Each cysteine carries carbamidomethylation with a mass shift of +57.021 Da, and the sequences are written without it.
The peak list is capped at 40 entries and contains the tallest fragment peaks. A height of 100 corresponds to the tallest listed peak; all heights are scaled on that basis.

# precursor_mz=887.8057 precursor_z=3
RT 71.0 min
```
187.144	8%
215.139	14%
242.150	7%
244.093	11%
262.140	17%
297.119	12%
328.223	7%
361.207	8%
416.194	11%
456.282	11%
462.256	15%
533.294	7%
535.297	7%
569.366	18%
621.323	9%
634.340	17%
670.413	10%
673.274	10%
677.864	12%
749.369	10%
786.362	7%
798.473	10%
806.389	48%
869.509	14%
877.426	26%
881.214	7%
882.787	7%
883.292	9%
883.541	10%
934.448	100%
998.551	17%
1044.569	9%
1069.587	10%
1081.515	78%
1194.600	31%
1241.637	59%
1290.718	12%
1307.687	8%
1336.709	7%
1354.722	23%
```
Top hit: TLLQLTQAEAGDLLLFGAGDTATVDK
ID confidence: 99%
PTMs: none | Molecular formula: C117H193N29O41 | Mass error: +1.6 ppm | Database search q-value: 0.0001 | Stretches of unproven order: T1-L2, G11-D12, D25-K26
Assignments: a2+ (187.14), b2+ (215.14), int LQ (242.15), int AGD (244.09), y2+ (262.14), b3+ (328.22), y3+ (361.21), b4+ (456.28), y4+ (462.26), y5+ (533.29), b5+ (569.37), y6+ (634.34), b6+ (670.41), y7+ (749.37), b7+ (798.47), y8+ (806.39), b8+ (869.51), y9+ (877.43), y10+ (934.45), b9+ (998.55), b10+ (1069.59), y11+ (1081.52), y12+ (1194.60), b12+ (1241.64), y13+ (1307.69), b13-H2O+ (1336.71), b13+ (1354.72)

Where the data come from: Organism: Synechocystis sp. PCC 6803 substr. GT-I. Experimental condition: strain: PCC 6803 substrain GT-I; material: cells; medium: BG-11; setting: turbidostat photobioreactor, artificial day-night light regime, 7% CO2. Enzymatic digestion was performed using trypsin. The instrument was Q Exactive HF, and the fragmentation method was HCD.